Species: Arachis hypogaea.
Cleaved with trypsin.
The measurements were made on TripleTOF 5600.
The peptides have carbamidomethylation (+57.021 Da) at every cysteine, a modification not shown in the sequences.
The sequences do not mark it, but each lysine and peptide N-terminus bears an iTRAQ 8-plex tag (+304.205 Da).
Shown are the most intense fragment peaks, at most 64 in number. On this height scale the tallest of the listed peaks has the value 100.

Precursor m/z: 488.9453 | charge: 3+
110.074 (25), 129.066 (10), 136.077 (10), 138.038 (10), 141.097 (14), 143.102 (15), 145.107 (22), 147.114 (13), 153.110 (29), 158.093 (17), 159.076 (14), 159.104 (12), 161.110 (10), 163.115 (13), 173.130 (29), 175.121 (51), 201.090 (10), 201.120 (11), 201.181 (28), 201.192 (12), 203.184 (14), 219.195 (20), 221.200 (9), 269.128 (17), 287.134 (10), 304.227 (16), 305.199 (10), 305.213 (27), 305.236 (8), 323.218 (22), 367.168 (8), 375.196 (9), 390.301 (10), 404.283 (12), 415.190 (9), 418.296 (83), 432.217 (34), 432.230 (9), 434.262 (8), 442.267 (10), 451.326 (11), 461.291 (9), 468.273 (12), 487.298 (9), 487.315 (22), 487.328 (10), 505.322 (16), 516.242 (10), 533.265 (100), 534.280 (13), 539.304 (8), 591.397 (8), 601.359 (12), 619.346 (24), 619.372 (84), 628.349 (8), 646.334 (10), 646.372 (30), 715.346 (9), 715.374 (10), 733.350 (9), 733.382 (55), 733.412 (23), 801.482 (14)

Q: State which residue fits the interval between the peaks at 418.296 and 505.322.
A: The gap equals 87.026 and corresponds to serine (S), which has a residue mass of 87.032.

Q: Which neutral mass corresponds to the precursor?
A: By the relation M = (m/z − 1.00728) × 3, M is 1463.814 Da.

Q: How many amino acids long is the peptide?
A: It contains 11 residues.

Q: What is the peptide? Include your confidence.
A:
#1 ISNISLTGAER (near certain)

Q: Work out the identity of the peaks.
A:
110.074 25 none
129.066 10 int. GA
136.077 10 none
138.038 10 none
141.097 14 none
143.102 15 none
145.107 22 none
147.114 13 none
153.110 29 none
158.093 17 y1-NH3
159.076 14 int. TG
159.104 12 none
161.110 10 none
163.115 13 none
173.130 29 none
175.121 51 y1
201.090 10 none
201.120 11 none
201.181 28 none
201.192 12 none
203.184 14 none
219.195 20 none
221.200 9 none
269.128 17 none
287.134 10 y2-NH3
304.227 16 none
305.199 10 none
305.213 27 intact tag
305.236 8 none
323.218 22 none
367.168 8 none
375.196 9 y3
390.301 10 a1
404.283 12 none
415.190 9 y4-NH3
418.296 83 b1
432.217 34 y4
432.230 9 none
434.262 8 none
442.267 10 none
451.326 11 none
461.291 9 none
468.273 12 none
487.298 9 none
487.315 22 b2-H2O
487.328 10 none
505.322 16 b2
516.242 10 y5-NH3
533.265 100 y5
534.280 13 none
539.304 8 none
591.397 8 none
601.359 12 b3-H2O
619.346 24 none
619.372 84 b3
628.349 8 y6-H2O
646.334 10 none
646.372 30 none
715.346 9 none
715.374 10 y7-H2O
733.350 9 none
733.382 55 y7
733.412 23 none
801.482 14 b5-H2O

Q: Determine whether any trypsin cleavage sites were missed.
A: No missed sites.

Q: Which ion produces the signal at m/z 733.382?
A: Identity of m/z 733.382: y7 - the last 7 residues (SLTGAER), charge 1+.

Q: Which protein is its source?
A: Signal recognition particle subunit SRP68 (Ahy_B08g089044, A0A444XXH6), residues 517 to 527; number of other genes with the same peptide: 1.